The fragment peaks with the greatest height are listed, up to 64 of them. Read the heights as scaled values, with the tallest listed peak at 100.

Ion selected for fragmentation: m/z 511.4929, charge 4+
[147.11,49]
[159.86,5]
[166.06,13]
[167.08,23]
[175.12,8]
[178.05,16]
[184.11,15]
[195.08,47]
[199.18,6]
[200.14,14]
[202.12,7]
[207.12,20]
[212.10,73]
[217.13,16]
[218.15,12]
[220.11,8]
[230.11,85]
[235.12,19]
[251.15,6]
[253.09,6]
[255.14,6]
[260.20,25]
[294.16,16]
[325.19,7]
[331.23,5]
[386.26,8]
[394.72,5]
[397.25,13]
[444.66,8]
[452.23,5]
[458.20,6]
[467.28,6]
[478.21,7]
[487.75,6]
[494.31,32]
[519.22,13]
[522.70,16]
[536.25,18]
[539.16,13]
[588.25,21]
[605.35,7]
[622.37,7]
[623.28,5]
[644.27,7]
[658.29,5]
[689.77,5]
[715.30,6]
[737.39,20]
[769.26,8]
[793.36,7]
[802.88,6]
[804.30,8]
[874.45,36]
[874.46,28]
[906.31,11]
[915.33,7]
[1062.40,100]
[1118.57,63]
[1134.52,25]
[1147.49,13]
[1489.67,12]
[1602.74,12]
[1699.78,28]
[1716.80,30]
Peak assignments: 230.11 = b2; 212.10 = b2-H2O; 1118.57 = y9; 147.11 = y1; 494.31 = y4; 1716.80 = y14; 874.46 = y7; 1699.78 = y14-NH3; 260.20 = y2; 737.39 = y6; 207.12 = int PH-CO; 235.12 = int PH; 536.25 = int PNLD(-h2o)N; 397.25 = y3; 1602.74 = y13; 1489.67 = y12; 605.35 = y5-NH3; 793.36 = y13-NH3²⁺; 202.12 = a2; 622.37 = y5; 325.19 = int PNL; 478.21 = int HDQP; 251.15 = int HL; 253.09 = int HD
Matches: {"TQPNLD(-h2o)NC(cam)PFHDQPHLK": "low, 60%", "T(-h2o)QPNLDNC(cam)PFHDQPHLK": "very low, 25%"}
From protein: Cystatin-C (CST3, P01034)
Precursor neutral mass: 2041.942 Da

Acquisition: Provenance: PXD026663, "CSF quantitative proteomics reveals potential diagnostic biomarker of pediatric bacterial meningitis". The sample was obtained from Homo sapiens. Sample details: material: cerebrospinal fluid. Proteins were subjected to digestion with trypsin. The instrument was Q Exactive. Fragment m/z values are singly charged equivalents where a charge could be assigned, and as recorded otherwise.